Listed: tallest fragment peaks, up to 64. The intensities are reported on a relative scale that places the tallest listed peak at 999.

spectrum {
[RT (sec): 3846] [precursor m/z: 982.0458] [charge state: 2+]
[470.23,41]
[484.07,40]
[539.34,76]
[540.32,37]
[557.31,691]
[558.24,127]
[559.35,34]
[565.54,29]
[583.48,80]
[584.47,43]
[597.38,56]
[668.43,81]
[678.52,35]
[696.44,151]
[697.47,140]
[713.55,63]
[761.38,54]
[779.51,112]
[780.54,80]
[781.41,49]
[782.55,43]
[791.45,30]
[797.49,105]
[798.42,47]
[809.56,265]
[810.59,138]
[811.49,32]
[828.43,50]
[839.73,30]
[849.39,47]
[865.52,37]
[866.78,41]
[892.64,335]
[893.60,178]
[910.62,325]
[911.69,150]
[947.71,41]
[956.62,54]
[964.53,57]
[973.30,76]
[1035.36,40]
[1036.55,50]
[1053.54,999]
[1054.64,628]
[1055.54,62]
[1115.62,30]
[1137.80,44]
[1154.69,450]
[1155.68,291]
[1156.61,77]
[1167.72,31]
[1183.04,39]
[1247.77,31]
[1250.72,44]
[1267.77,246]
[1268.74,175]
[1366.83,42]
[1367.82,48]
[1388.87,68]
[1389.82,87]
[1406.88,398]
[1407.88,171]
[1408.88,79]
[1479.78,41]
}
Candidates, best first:
1. LLGAELVLTPGADGVPGANAK | strong, 90%
Mass error: -0.8 ppm
Bond coverage: 9 of 20
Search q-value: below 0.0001
Protein's organism: Cutibacterium granulosum
Precursor neutral mass: 1962.077 Da
Residues the ladder does not order: L1-E5, G11-A12, G14-V15, P16-K21
Annotation: 539.34 -> y6-H2O, 557.31 -> y6, 558.24 -> y6 isotope, 597.38 -> b6, 668.43 -> a7, 678.52 -> b7-H2O, 696.44 -> b7, 713.55 -> y8, 791.45 -> b8-H2O, 809.56 -> b8, 810.59 -> b8 isotope, 828.43 -> y9, 892.64 -> b9-H2O, 893.60 -> b9-H2O isotope, 910.62 -> b9, 911.69 -> b9 isotope, 956.62 -> y11, 1036.55 -> y12-NH3, 1053.54 -> y12, 1054.64 -> y12 isotope, 1154.69 -> y13, 1155.68 -> y13 isotope, 1267.77 -> y14, 1268.74 -> y14 isotope, 1366.83 -> y15, 1388.87 -> b15-H2O, 1389.82 -> b15-NH3, 1406.88 -> b15, 1407.88 -> b15 isotope, 1479.78 -> y16

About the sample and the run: The material is from Cutibacterium granulosum DSM 20700. The digestion used trypsin. Instrument and fragmentation method: Orbitrap Fusion Lumos, CID. The fragment scans are low resolution (about ±0.5 m/z).